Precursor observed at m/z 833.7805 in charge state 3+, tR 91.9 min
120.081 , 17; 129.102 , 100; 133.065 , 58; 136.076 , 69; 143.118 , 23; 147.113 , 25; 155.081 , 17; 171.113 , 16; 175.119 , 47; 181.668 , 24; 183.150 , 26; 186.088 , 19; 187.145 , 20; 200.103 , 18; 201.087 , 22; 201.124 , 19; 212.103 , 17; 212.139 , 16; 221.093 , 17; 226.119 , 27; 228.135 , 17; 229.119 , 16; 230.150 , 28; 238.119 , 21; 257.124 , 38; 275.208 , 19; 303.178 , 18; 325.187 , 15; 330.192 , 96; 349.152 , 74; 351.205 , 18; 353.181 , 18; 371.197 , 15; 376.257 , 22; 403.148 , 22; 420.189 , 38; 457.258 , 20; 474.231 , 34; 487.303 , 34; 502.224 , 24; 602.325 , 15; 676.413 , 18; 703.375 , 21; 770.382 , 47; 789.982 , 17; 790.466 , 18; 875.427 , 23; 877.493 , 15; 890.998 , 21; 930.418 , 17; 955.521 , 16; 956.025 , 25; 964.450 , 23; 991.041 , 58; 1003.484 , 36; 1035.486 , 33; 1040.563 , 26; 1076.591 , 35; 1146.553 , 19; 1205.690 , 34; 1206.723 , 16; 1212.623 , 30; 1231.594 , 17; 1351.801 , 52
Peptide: YGQAVAESDVQPLGRPNIEVTKK - 99%
Mods: none
Elemental formula: C109H179N31O36
Precursor error: +2.7 ppm
Bond coverage: 11 of 22
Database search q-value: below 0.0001
Taxon: Mycobacterium tuberculosis
Precursor neutral mass: 2498.320 Da
Peaks accounted for:
- y1, 147.113
- y2, 275.208
- y3, 376.257
- y12, 1351.801
- y12²⁺, 676.413
- y14²⁺, 789.982
- y16²⁺, 890.998
- y17²⁺, 955.521
- y18²⁺, 991.041
- y19²⁺, 1040.563
- b2, 221.093
- b3, 349.152
- b4, 420.189
- y1-H2O, 129.102
- b5-NH3, 502.224
- int. GQA, 257.124
- int. VQP, 325.187
- int. AESD, 403.148
- immonium Y, 136.076
- y17²⁺+i, 956.025

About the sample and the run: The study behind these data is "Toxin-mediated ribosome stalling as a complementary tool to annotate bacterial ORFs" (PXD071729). The sample under study is from Mycobacterium tuberculosis H37Rv. The enzyme used for digestion was trypsin. Instrument for these spectra: Orbitrap Eclipse.